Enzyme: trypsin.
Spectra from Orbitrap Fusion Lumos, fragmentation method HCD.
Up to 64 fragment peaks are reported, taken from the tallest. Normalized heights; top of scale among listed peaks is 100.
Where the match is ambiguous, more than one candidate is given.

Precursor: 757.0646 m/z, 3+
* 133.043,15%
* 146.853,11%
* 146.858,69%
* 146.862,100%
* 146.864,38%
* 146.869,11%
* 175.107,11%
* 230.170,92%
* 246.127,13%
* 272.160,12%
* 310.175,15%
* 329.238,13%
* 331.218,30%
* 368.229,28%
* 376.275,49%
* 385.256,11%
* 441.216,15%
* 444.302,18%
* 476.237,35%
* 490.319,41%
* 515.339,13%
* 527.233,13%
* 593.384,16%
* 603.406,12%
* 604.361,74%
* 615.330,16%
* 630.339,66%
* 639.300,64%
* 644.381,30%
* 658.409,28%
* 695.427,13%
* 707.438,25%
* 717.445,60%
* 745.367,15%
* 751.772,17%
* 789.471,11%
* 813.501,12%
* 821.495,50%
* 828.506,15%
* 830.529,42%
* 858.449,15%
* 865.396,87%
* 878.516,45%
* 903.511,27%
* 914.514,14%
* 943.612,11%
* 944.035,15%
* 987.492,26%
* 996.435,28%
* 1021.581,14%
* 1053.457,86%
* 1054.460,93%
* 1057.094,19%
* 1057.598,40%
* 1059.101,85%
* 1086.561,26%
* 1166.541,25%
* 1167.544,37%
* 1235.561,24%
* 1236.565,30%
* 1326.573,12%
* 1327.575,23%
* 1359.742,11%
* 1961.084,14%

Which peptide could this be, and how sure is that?
(tmt)-MDYPEMGLC(cam)IIINNK(tmt)
Probability correct: 99%
Lower-ranked matches: -

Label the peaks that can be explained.
376.275 y1; 490.319 y2; 604.361 y3; 717.445 y4; 830.529 y5; 943.612 y6; 476.237 b2; 639.300 b3; 865.396 b5; 996.435 b6; 1053.457 b7; 1166.541 b8; 1326.573 b9; 813.501 y5-NH3; 133.043 immonium C(cam); 230.170 whole tag; 1054.460 b7 iso1

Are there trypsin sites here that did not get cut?
It has none.

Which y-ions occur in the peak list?
y1, y2, y3, y4, y5 and y6.